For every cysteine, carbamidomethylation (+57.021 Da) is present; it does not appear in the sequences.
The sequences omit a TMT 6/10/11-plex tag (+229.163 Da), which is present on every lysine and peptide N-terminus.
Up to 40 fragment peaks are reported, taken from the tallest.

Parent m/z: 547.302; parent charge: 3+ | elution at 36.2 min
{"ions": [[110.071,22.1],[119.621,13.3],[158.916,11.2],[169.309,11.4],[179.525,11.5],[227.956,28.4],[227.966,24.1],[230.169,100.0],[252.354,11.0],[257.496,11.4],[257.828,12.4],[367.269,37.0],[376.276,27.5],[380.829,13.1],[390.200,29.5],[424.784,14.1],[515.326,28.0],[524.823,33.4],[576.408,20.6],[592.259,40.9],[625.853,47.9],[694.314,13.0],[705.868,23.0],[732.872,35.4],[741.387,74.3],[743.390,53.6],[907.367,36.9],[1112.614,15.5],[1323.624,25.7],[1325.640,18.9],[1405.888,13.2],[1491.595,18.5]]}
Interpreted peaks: y1 +K = 376.276; y2++ +K = 367.269; y3++ +D = 424.784; y5++ +AE = 524.823; y7++ +SD = 625.853; b1 +C = 390.200; b3 +SD = 592.259; b6 +AED = 907.367; intact tag = 230.169
Ranking:
- CSDAEDKK [0.99]
Modified residues: only the fixed ones | Elemental formula: C60[13C]12H121N14[15N]3O23S | Calculated mass: 1638.8856 Da | Share of listed intensity explained: 42% | Cleavages seen: 5 of 7 | Precursor neutral mass: 1638.884 Da | Residues the ladder does not order: S2-D3, A4-E5

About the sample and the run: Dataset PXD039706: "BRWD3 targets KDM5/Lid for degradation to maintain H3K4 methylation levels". Sampled organism(s): Drosophila melanogaster. The sample: material: embryos; time: 18-24 h after egg laying; extract: anti-HA immunoprecipitation; mixed conditions: BRWD3-HA IP and Oregon-R control IP, 3 replicates each. The proteins had been digested by trypsin. Fragmentation was carried out by HCD, with Orbitrap Fusion as the instrument.